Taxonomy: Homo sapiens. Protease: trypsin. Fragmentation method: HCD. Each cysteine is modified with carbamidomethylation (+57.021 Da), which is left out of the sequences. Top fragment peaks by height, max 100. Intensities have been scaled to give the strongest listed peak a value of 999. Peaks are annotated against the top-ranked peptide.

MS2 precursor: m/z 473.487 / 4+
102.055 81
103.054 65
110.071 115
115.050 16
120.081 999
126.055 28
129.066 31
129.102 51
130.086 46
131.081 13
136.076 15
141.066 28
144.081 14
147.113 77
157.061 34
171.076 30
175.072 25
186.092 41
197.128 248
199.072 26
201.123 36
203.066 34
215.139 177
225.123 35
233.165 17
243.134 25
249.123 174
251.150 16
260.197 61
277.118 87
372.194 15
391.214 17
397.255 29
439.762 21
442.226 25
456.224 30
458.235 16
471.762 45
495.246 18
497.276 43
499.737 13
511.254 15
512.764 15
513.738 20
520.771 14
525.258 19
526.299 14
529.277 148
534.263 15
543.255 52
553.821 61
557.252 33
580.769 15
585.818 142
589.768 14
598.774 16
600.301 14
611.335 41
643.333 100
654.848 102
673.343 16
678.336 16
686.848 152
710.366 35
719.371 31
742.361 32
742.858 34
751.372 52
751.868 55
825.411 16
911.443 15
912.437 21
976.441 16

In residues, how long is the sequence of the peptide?
Number of residues: 15.

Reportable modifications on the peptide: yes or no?
Yes, it has oxidation on M11.

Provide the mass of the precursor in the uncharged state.
1889.919 Da, which is the difference m/z − 1.00728 multiplied by 4.

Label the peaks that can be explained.
102.055 a1 | 110.071 imm H | 120.081 imm F | 129.102 y1-H2O | 130.086 y1-NH3 | 147.113 y1 | 175.072 int. SD-CO | 203.066 int. SD | 215.139 a2 | 225.123 b2-H2O | 243.134 b2 | 249.123 int. FE-CO | 251.150 int. HI | 260.197 y2 | 277.118 int. FE | 372.194 b3-H2O | 397.255 y3 | 439.762 y7-CH4SO²⁺ | 458.235 y11³⁺ | 471.762 y7²⁺ | 497.276 y8-CH4SO²⁺ | 526.299 y4 | 529.277 y8²⁺ | 553.821 y9-CH4SO²⁺ | 585.818 y9²⁺ | 611.335 y10-CH4SO²⁺ | 643.333 y10²⁺ | 654.848 y11-CH4SO²⁺ | 678.336 y11-NH3²⁺ | 686.848 y11²⁺ | 719.371 y12-CH4SO²⁺ | 742.361 y12-H2O²⁺ | 742.858 y12-NH3²⁺ | 751.372 y12²⁺ | 751.868 y12²⁺ 13C

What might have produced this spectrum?
ELFESDLDRIM(ox)EHIK (very high, 99%)

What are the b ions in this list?
b2.

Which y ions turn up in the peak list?
y1, y2, y3, y4, y7, y8, y9, y10, y11 and y12.

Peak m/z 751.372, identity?
Ion: y12²⁺. m/z: 751.372. Corresponds to the last 12 residues (ESDLDRIMEHIK), charge 2+.